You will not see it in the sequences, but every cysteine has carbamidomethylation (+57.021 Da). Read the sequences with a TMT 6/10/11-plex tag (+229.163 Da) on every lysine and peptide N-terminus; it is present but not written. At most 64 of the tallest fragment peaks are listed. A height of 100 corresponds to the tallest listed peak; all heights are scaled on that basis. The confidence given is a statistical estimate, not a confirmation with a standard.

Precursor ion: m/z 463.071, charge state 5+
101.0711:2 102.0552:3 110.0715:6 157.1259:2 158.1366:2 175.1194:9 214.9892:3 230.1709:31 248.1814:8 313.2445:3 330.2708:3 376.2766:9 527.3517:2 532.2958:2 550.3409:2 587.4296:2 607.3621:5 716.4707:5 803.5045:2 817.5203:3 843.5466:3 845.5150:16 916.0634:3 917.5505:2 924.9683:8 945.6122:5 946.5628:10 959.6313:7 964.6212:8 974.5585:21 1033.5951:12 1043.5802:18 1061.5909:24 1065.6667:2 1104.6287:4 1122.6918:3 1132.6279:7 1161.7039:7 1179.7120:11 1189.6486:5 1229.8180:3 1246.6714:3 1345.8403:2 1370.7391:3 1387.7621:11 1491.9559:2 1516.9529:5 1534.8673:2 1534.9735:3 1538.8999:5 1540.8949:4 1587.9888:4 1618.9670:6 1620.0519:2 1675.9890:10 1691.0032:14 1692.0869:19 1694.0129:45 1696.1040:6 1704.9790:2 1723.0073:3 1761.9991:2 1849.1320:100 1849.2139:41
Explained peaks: cleaved tag = 230.1709 | b5 = 1061.5909 | b4 = 974.5585 | b5-H2O = 1043.5802 | b3 = 845.5150 | a5 = 1033.5951 | y8 = 1179.7120 | a4 = 946.5628 | y1 = 376.2766 | y5 = 964.6212 | y8-H2O = 1161.7039 | b6 = 1132.6279 | b7 = 1189.6486 | y4 = 607.3621 | b2 = 716.4707 | a6 = 1104.6287 | b8 = 1246.6714 | a3 = 817.5203 | immonium E = 102.0552 | y7 = 1122.6918 | b11 = 1761.9991 | y6 = 1065.6667 | b10 = 1704.9790 | b1 = 587.4296 | y3 = 550.3409
Proposed peptides:
1) KEEESAGGTKGSSK (confident, 99%)
Chemical formula: C87[13C]16H175N21[15N]4O33
Calculated mass: 2310.3202 Da
Matched intensity: 37%
Cleavages seen: 12 of 13
Protein: NEDD8-conjugating enzyme Ubc12 (UBE2M, P61081)
Precursor neutral mass: 2310.319 Da
Residues the ladder does not order: none

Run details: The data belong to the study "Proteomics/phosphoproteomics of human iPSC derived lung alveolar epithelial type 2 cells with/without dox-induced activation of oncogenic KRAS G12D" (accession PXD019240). Sample source (organism): Homo sapiens. The sample: strain: iPSC line with NKX2-1 GFP and SFTPC tdTomato reporters; material: iPSC-derived alveolar epithelial type 2 cells; genotype: doxycycline-inducible KRAS G12D in AAVS1; extract: whole proteome; tmt mix: doxycycline vs vehicle. Peptides were generated by digestion with trypsin. Analysis was carried out on Q Exactive HF-X. Where isotope peaks gave a fragment's charge, it was converted to its singly charged m/z.